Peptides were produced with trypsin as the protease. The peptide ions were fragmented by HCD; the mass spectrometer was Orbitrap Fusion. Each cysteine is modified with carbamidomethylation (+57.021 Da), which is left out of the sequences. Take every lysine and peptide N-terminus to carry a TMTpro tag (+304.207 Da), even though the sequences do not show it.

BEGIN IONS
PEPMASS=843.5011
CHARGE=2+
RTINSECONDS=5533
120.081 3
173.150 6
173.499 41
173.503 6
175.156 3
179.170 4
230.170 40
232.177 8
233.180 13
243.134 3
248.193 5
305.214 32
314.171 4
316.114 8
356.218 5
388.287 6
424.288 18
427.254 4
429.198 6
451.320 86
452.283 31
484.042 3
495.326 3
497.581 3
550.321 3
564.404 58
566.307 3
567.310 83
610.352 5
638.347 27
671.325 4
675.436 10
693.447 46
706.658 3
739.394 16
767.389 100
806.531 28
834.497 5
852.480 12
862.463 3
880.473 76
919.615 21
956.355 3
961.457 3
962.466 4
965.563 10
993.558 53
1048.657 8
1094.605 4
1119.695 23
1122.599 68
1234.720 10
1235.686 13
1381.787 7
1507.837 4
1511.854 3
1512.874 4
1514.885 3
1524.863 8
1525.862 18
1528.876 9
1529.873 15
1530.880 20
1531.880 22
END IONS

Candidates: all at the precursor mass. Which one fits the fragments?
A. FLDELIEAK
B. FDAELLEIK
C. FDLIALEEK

Answer: B
b and y ions matched: 4 for A, 16 for B and 6 for C.

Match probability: 99%
Labelled peaks: [(120.081, "Imm-F"), (243.134, "int. EL"), (305.214, "cleaved tag"), (314.171, "int. AEL"), (316.114, "int. DAE"), (356.218, "int. ELL"), (424.288, "a1"), (427.254, "int. AELL"), (429.198, "int. DAEL"), (451.320, "y1"), (452.283, "b1"), (564.404, "y2"), (567.310, "b2"), (610.352, "a3"), (638.347, "b3"), (675.436, "y3-H2O"), (693.447, "y3"), (739.394, "a4"), (767.389, "b4"), (806.531, "y4"), (834.497, "p-H2O++"), (852.480, "a5"), (862.463, "b5-H2O"), (880.473, "b5"), (919.615, "y5"), (965.563, "a6"), (993.558, "b6"), (1048.657, "y6"), (1094.605, "a7"), (1119.695, "y7"), (1122.599, "b7"), (1234.720, "y8"), (1235.686, "b8")]